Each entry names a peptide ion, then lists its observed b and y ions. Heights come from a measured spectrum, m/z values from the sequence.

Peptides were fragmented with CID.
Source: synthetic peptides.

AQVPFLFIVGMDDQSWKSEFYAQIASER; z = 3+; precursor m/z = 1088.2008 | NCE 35
391.194 30 y3+
462.231 20 y4+
575.315 20 y5+
656.377 10 b6+
703.373 20 y6+
714.859 20 y12++
774.410 30 y7+
803.445 10 b7+
807.899 10 y13++
851.415 20 y14++
915.444 20 y15++
916.529 30 b8+
937.474 30 y8+
972.958 20 y16++
1015.598 60 b9+
1030.471 50 y17++
1072.619 20 b10+
1095.992 20 y18++
1124.502 190 y19++
1163.564 10 b20++
1174.037 130 y20++
1213.585 10 y10+
1230.579 90 y21++
1280.615 20 b22++
1300.617 20 y11+
1304.113 170 y22++
1360.655 50 y23++
1428.712 10 y12+
1433.713 10 b13+
1436.704 40 b25++
1482.715 999 y25++
1532.250 120 y26++

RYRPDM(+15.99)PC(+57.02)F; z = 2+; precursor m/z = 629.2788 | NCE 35
320.172 20 b2+
326.117 80 y2+
344.680 230 b5++
418.198 90 b6++
423.170 190 y3+
466.724 20 b7++
476.273 120 b3+
546.739 60 b8++
570.205 529 y4+
573.326 30 b4+
688.353 999 b5+
782.285 80 y6+
835.388 90 b6+
938.386 10 y7+

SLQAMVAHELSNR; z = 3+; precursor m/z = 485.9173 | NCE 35
201.123 90 b2+
329.182 40 b3+
376.194 20 y3+
378.193 20 y6++
400.219 30 b4+
413.712 190 y7++
419.716 230 b8++
463.246 50 y8++
528.766 90 y9++
531.260 10 b5+
540.779 10 b10++
564.285 480 y10++
628.314 999 y11++
630.328 30 b6+

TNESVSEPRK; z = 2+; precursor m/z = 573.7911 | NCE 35
216.098 256 b2+
303.214 24 y2+
308.674 37 y5++
345.140 183 b3+
358.208 37 y6++
400.267 767 y3+
401.725 256 y7++
432.173 158 b4+
466.246 560 y8++
500.738 158 b9++
523.267 329 y9++
529.309 597 y4+
531.241 85 b5+
616.341 999 y5+
618.273 73 b6+
715.410 426 y6+
747.316 97 b7+
802.442 682 y7+
844.368 97 b8+
931.484 317 y8+
1000.469 158 b9+

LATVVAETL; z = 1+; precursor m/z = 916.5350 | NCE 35
385.245 73 b4+
484.313 250 b5+
532.298 88 y5+
555.350 147 b6+
631.366 15 y6+
684.393 573 b7+
732.414 44 y7+
785.440 999 b8+
803.451 235 y8+

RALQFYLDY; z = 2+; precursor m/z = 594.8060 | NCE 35
182.081 220 y1+
297.108 669 y2+
341.230 50 b3+
390.214 80 b6++
410.192 240 y3+
446.756 270 b7++
469.288 290 b4+
504.269 729 b8++
573.255 300 y4+
616.357 310 b5+
720.324 150 y5+
779.420 490 b6+
848.383 30 y6+
892.504 999 b7+
1007.531 659 b8+

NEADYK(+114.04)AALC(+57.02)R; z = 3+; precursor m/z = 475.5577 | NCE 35
175.119 40 y1+
224.620 30 y3++
244.093 160 b2+
260.139 120 y4++
295.658 40 y5++
315.130 60 b3+
335.150 160 y2+
416.727 70 y6++
418.183 250 b6++
430.157 80 b4+
448.234 360 y3+
453.701 60 b7++
489.220 50 b8++
498.258 110 y7++
519.271 270 y4+
545.762 20 b9++
555.772 170 y8++
590.308 350 y5+
591.290 999 y9++
593.220 350 b5+
625.777 30 b10++
655.812 160 y10++
835.358 20 b6+
906.395 10 b7+

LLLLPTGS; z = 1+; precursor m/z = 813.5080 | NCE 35
340.259 180 b3+
361.172 999 y4+
453.344 180 b4+
474.256 150 y5+
550.396 20 b5+
587.340 80 y6+
651.444 70 b6+
700.424 30 y7+
708.465 140 b7+